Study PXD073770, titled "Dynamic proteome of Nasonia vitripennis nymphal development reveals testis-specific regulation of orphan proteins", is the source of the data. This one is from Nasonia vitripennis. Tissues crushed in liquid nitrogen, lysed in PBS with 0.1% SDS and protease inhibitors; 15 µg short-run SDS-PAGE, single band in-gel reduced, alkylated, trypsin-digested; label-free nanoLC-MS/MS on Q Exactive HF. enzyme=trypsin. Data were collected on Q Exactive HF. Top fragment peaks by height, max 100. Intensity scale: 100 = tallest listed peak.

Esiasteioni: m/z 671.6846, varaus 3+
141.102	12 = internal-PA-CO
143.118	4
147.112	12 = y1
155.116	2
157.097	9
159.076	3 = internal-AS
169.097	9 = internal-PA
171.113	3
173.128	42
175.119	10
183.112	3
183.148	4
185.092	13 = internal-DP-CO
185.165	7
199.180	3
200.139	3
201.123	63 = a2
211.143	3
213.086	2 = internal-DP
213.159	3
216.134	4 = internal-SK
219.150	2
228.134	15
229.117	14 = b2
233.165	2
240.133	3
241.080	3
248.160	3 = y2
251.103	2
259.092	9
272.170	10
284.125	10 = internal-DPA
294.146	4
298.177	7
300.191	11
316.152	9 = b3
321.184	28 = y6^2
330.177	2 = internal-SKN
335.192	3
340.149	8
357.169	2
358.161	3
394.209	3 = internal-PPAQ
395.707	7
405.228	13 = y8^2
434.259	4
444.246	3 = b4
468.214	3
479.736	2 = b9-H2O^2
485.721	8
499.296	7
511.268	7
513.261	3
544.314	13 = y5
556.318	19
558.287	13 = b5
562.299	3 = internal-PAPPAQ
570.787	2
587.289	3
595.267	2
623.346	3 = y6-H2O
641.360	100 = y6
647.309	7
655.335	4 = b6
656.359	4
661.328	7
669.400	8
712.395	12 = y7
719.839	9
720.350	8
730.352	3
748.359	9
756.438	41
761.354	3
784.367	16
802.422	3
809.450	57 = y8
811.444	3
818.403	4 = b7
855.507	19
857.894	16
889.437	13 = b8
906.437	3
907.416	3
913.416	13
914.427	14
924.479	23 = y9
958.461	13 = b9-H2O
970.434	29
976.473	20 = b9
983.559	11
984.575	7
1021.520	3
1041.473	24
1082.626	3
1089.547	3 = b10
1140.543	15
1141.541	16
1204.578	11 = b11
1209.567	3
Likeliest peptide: DLSKNPYASIDPAPPAQTK, 0.99
Mods: none; Calculated monoisotopic mass: 2012.0215 Da; Mass error: +5.2 ppm; Cleavages seen: 15 of 18; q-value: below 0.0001; From protein: Deoxyhypusine hydroxylase (116415676, A0A7M7QZK5); Organism: Nasonia vitripennis; Measured neutral mass: 2012.032 Da
Likely interfering peptide: EEVQVSLGPQVR/2 at m/z 670.86, with y1 175.119 | b2 259.092 | b3 358.161 | y4 499.296 | y5 556.318 | y6 669.400 | y7 756.438 | y8 855.507 | y9 983.559 | y10 1082.626